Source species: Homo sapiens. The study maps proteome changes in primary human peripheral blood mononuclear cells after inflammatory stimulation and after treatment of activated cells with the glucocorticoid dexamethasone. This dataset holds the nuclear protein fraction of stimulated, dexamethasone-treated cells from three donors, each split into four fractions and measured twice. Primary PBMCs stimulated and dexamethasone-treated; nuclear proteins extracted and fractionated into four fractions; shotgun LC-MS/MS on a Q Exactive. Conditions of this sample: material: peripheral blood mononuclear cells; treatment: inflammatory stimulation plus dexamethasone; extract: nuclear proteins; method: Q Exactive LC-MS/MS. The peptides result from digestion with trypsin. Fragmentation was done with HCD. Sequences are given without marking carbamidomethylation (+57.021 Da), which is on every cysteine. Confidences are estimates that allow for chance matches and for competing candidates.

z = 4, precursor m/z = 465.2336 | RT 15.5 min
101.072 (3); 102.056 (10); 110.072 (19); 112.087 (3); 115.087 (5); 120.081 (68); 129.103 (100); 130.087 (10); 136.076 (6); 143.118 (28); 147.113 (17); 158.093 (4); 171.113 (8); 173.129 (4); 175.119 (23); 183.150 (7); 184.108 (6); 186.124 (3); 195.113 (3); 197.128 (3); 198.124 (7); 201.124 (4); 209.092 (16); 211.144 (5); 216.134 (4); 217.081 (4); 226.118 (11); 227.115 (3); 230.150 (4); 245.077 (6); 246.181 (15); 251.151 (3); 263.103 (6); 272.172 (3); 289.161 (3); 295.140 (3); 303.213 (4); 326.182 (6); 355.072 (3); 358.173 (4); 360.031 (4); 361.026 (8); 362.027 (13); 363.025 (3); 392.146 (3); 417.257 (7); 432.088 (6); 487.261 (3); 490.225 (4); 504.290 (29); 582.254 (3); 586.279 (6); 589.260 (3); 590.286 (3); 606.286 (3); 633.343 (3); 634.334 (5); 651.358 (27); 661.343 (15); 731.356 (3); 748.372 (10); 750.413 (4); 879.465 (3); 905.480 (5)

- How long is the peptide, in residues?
  Number of residues: 17.

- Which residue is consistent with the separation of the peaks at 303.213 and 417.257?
  The difference is 114.044, which corresponds to asparagine (N), residue mass 114.043.

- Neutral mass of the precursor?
  Multiplying (m/z − 1.00728) by 4 gives a neutral mass of 1856.905 Da.

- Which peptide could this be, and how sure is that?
  1. KGGN(deam)GSSKFDEVFSNKR - very strong

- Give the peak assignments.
  120.08	imm(F)
504.29	y4
651.36	y5
175.12	y1
226.12	b3-17
102.06	imm(E)
417.26	y3
326.18	y5^2+
634.33	y5-17
358.17	b4
303.21	y2
158.09	y1-17
490.23	b10^2+
186.12	b2
487.26	y4-17
879.47	y7
589.26	b7
392.15	int. FDE
112.09	imm(R-17)
633.34	y5-18

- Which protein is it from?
  Wings apart-like protein homolog (WAPL, Q7Z5K2), residues 12 to 28.